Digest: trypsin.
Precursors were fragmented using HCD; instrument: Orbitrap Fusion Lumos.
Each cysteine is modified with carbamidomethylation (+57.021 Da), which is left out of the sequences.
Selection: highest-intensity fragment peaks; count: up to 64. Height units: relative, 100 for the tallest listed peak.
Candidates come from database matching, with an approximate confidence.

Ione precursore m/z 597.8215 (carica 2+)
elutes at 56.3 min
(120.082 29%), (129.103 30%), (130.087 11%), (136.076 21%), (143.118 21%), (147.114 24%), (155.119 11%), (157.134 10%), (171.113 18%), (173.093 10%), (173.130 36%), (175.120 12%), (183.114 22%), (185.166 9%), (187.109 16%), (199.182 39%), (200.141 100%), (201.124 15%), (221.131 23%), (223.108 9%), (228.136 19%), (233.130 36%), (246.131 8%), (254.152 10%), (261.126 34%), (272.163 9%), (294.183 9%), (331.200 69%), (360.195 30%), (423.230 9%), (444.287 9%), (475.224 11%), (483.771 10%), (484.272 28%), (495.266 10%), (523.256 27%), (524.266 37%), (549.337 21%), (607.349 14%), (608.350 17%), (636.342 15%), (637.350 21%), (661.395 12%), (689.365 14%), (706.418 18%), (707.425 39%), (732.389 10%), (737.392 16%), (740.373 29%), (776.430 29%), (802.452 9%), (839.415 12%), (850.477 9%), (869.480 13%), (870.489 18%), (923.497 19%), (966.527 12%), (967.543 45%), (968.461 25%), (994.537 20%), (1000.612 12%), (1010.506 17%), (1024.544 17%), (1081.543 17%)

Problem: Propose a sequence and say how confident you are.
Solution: LLEDSLTEFK
Certainty: secure

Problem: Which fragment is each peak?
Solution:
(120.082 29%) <imm. F>, (129.103 30%) <y1-H2O>, (130.087 11%) <y1-NH3>, (136.076 21%) <unknown>, (143.118 21%) <unknown>, (147.114 24%) <y1>, (155.119 11%) <unknown>, (157.134 10%) <unknown>, (171.113 18%) <unknown>, (173.093 10%) <unknown>, (173.130 36%) <unknown>, (175.120 12%) <unknown>, (183.114 22%) <unknown>, (185.166 9%) <unknown>, (187.109 16%) <unknown>, (199.182 39%) <a2>, (200.141 100%) <unknown>, (201.124 15%) <unknown>, (221.131 23%) <unknown>, (223.108 9%) <unknown>, (228.136 19%) <unknown>, (233.130 36%) <unknown>, (246.131 8%) <unknown>, (254.152 10%) <unknown>, (261.126 34%) <unknown>, (272.163 9%) <unknown>, (294.183 9%) <y2>, (331.200 69%) <unknown>, (360.195 30%) <unknown>, (423.230 9%) <y3>, (444.287 9%) <unknown>, (475.224 11%) <unknown>, (483.771 10%) <unknown>, (484.272 28%) <unknown>, (495.266 10%) <unknown>, (523.256 27%) <unknown>, (524.266 37%) <y4>, (549.337 21%) <unknown>, (607.349 14%) <unknown>, (608.350 17%) <unknown>, (636.342 15%) <unknown>, (637.350 21%) <y5>, (661.395 12%) <unknown>, (689.365 14%) <unknown>, (706.418 18%) <unknown>, (707.425 39%) <unknown>, (732.389 10%) <unknown>, (737.392 16%) <unknown>, (740.373 29%) <unknown>, (776.430 29%) <unknown>, (802.452 9%) <unknown>, (839.415 12%) <y7>, (850.477 9%) <unknown>, (869.480 13%) <unknown>, (870.489 18%) <unknown>, (923.497 19%) <unknown>, (966.527 12%) <unknown>, (967.543 45%) <unknown>, (968.461 25%) <y8>, (994.537 20%) <unknown>, (1000.612 12%) <unknown>, (1010.506 17%) <unknown>, (1024.544 17%) <unknown>, (1081.543 17%) <y9>

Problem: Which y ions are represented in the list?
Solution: y1, y2, y3, y4, y5, y7, y8 and y9.

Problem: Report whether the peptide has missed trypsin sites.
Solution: No missed sites.

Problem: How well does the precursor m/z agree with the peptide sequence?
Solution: Using the theoretical m/z of 597.8163, one obtains an error of +8.8 ppm.